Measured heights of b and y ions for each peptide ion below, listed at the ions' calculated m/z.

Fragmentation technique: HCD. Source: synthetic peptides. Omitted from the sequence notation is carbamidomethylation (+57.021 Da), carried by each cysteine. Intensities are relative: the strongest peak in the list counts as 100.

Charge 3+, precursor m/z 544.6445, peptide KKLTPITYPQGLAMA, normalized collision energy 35
129.102 60 b2^2+
221.095 100 y2
257.197 5 b2
284.694 3 b5^2+
292.133 8 y3
341.237 4 b6^2+
370.281 3 b3
391.760 3 b7^2+
471.329 21 b4
473.292 16 b8^2+
521.818 5 b9^2+
568.382 3 b5
585.848 11 b10^2+
614.358 84 b11^2+
670.900 37 b12^2+
681.466 8 b6
687.349 10 y7
706.419 30 b13^2+
752.416 1 y14^2+
771.939 2 b14^2+
782.513 9 b7
945.577 20 b8
1170.688 1 b10
1227.710 6 b11

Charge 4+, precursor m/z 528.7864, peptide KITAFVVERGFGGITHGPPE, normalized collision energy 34
148.060 29 y1
242.186 9 b2
245.113 35 y2
342.166 19 y3
343.234 3 b3
399.187 9 y4
414.271 14 b4
536.246 3 y5
551.324 2 b10^2+
561.340 30 b5
571.986 19 b16^3+
590.993 100 b17^3+
612.810 2 y12^2+
623.344 14 b18^3+
624.859 2 b11^2+
637.294 8 y6
653.369 3 b12^2+
660.408 10 b6
677.331 9 y13^2+
681.880 13 b13^2+
726.865 26 y14^2+
738.422 5 b14^2+
750.378 1 y7
776.399 5 y15^2+
788.946 15 b15^2+
885.986 5 b17^2+

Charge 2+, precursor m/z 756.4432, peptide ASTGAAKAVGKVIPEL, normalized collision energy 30
132.102 2 y1
159.076 2 b2
261.145 5 y2
317.146 2 b4
358.197 100 y3
388.183 4 b5
459.220 4 b6
471.281 8 y4
471.772 1 b11^2+
521.306 5 b12^2+
577.848 6 b13^2+
587.315 4 b7
626.375 2 b14^2+
658.352 8 b8
677.409 3 y14^2+
690.896 6 b15^2+
720.925 2 y15^2+
755.466 3 y7
757.420 11 b9
814.442 2 b10
854.535 2 y8
925.572 4 y9
942.537 5 b11
1041.605 9 b12
1053.667 4 y10
1124.704 2 y11
1154.689 54 b13

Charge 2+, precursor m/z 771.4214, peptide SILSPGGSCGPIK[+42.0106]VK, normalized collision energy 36
147.113 14 y1
201.123 100 b2
246.181 13 y2
314.207 23 b3
401.239 7 b4
416.287 28 y3
571.305 62 y11^2+
614.821 6 y12^2+
626.424 20 y5
683.445 34 y6
843.476 20 y7
930.508 13 y8
987.529 23 y9
1044.551 47 y10
1141.603 75 y11
1228.635 17 y12
1341.719 4 y13

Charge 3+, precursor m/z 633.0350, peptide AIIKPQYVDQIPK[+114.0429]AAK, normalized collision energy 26
147.113 2 y1
185.128 11 b2
218.150 2 y2
289.187 2 y3
298.213 3 b3
314.692 14 y5^2+
371.235 2 y6^2+
407.745 6 b7^2+
435.264 1 y7^2+
457.279 5 b8^2+
492.777 2 y8^2+
514.792 7 b9^2+
531.325 1 y4
578.822 9 b10^2+
623.843 2 y10^2+
628.378 100 y5
635.364 5 b11^2+
651.419 9 b6
736.399 9 y12^2+
741.462 10 y6
800.446 6 y13^2+
814.482 22 b7
856.988 22 y14^2+
869.520 6 y7
913.551 10 b8
984.547 17 y8
1028.578 8 b9
1083.616 3 y9
1156.636 20 b10
1269.720 4 b11

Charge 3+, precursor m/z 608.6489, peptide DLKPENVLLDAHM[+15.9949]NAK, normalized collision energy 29
147.113 8 y1
218.150 4 y2
229.118 8 b2
308.647 7 y5^2+
332.193 5 y3
344.166 20 y6^2+
349.179 5 b6^2+
357.213 4 b3
398.714 9 b7^2+
401.679 8 y7^2+
455.256 5 b8^2+
458.221 13 y8^2+
479.228 12 y4
511.798 1 b9^2+
514.763 8 y9^2+
564.298 2 y10^2+
569.311 4 b10^2+
583.309 3 b5
616.287 16 y5
621.319 7 y11^2+
673.359 1 b12^2+
685.840 5 y12^2+
687.324 17 y6
697.352 28 b6
734.367 100 y13^2+
796.420 36 b7
798.414 15 y14^2+
802.351 33 y7
803.898 2 b14^2+
839.417 2 b15^2+
909.504 12 b8
915.435 29 y8
1028.519 12 y9
1127.588 2 y10
1137.615 3 b10
1241.631 2 y11

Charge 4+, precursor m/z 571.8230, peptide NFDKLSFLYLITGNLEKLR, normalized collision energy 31
175.119 5 y1
288.203 3 y2
386.737 3 y6^2+
415.248 19 y7^2+
416.298 5 y3
426.716 2 b7^2+
440.594 2 y11^3+
465.772 79 y8^2+
483.258 3 b8^2+
505.241 4 b4
522.314 100 y9^2+
527.312 1 y13^3+
545.341 8 y4
564.790 2 b9^2+
578.856 63 y10^2+
618.325 5 b5
658.425 4 y5
660.388 52 y11^2+
705.357 5 b6
716.930 7 y12^2+
772.468 3 y6
790.464 1 y13^2+
829.489 16 y7
852.425 19 b7
930.537 26 y8
965.509 14 b8
1043.621 7 y9
1128.572 6 b9
1156.705 1 y10
1241.656 1 b10

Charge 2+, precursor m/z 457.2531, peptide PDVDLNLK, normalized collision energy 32
147.113 42 y1
213.087 74 b2
260.197 30 y2
312.155 12 b3
374.240 32 y3
427.182 30 b4
487.324 38 y4
540.266 12 b5
602.351 39 y5
654.309 10 b6
701.419 52 y6
767.393 2 b7
816.446 100 y7

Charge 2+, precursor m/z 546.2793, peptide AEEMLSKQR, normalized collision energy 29
175.119 18 y1
201.087 84 b2
303.178 18 y2
316.198 8 y5^2+
330.130 68 b3
381.718 29 y6^2+
431.272 21 y3
446.239 76 y7^2+
461.170 25 b4
510.761 34 y8^2+
518.305 100 y4
574.254 4 b5
631.389 94 y5
661.286 3 b6
762.429 69 y6
891.472 74 y7
1020.514 3 y8

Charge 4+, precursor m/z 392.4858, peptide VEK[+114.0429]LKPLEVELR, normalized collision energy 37
175.119 64 y1
229.118 22 b2
288.203 100 y2
323.182 3 y5^2+
351.210 7 b8^3+
405.248 2 b6^2+
417.246 78 y3
428.250 5 y7^2+
471.256 13 b3
516.314 41 y4
584.340 6 b4
645.357 14 y5
712.435 2 b5
758.441 7 y6
855.493 20 y7

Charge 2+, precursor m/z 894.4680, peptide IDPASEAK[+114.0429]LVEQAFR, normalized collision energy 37
175.119 23 y1
229.118 10 b2
322.187 9 y2
326.171 5 b3
393.224 17 y3
397.208 3 b4
484.240 3 b5
521.283 35 y4
552.812 4 y8^2+
650.326 56 y5
684.320 4 b7
696.367 6 y11^2+
749.394 68 y6
780.412 11 y13^2+
862.478 100 y7
1104.616 53 y8
1175.653 68 y9
1304.696 32 y10
1391.728 50 y11
1462.765 20 y12
1559.818 12 y13